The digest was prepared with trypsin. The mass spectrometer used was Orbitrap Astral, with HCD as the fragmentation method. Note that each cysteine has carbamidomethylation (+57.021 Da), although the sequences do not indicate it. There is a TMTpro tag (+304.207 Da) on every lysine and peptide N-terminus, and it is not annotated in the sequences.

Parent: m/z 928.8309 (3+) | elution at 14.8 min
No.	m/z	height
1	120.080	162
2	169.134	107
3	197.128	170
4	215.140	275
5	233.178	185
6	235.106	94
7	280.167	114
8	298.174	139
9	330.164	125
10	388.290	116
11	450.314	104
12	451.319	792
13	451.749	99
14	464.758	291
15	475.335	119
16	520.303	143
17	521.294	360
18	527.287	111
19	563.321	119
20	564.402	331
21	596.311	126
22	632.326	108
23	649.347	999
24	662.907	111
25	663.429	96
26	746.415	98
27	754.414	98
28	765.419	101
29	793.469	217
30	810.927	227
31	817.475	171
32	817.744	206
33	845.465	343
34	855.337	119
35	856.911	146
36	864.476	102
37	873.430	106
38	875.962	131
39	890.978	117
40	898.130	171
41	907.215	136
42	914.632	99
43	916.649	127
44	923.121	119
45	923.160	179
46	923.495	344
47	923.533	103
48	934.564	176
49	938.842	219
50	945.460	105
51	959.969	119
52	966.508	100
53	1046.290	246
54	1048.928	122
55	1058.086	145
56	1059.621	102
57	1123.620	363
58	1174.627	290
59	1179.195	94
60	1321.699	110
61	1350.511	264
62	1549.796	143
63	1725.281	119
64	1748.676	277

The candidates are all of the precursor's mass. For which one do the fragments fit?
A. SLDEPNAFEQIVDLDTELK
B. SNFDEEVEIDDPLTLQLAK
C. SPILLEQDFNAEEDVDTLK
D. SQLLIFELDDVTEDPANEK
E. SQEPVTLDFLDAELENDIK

The answer is SQEPVTLDFLDAELENDIK, option E.

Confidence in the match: 0.99
Peak identities: 451.319 -> y1 +K; 564.402 -> y2 +I; 793.469 -> y4 +ND; 520.303 -> b2 +SQ; 649.347 -> b3 +E; 845.465 -> b5 +PV; 1174.627 -> b8 +TLD; 1321.699 -> b9 +F; 1549.796 -> b11 +LD; 632.326 -> b3-17; 817.475 -> a5; 923.160 -> prec-17^3+; 280.167 -> internal PVT-18; 298.174 -> internal PVT; 330.164 -> internal TLD; 120.080 -> immonium F; 923.495 -> prec-17^3+ 13C